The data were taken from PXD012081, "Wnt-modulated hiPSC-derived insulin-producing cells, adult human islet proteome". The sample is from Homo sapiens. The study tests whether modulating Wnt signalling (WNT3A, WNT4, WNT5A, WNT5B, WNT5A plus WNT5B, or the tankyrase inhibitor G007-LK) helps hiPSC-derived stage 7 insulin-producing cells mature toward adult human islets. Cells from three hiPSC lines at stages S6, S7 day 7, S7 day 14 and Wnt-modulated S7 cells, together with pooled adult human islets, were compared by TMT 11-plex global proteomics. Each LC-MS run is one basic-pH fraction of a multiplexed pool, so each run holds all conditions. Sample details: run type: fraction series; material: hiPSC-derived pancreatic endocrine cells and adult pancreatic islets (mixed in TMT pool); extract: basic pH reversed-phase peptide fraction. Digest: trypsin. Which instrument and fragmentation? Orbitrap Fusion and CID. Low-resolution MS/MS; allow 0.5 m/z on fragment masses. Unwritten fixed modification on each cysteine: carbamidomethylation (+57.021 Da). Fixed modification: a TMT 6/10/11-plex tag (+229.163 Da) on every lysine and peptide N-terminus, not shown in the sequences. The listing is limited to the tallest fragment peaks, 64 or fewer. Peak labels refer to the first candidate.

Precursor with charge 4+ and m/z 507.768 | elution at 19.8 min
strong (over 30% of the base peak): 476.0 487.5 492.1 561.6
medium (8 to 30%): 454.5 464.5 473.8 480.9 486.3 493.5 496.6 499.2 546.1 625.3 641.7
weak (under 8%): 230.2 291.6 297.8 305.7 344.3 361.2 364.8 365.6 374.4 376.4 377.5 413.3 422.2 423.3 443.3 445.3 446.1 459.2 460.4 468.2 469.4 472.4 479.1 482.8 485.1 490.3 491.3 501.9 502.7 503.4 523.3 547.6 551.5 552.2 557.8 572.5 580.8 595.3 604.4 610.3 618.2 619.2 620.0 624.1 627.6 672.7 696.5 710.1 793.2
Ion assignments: y_1+ = 376.4 | y_1+ 13C = 377.5 | y_5++ = 454.5 | b_7+++ = 473.8 | y_2+ = 523.3 | b_5++ = 561.6 | y_3+ = 610.3 | b_6++ = 641.7 | b_7++ = 710.1
Rank 1: EKEFECHSM(ox)K
Confidence in the match: very likely
Formula: C79[13C]12H145N18[15N]3O26S2 | Theoretical neutral mass: 2027.0425 Da | Bonds covered: 5 of 9 | Precursor neutral mass: 2027.043 Da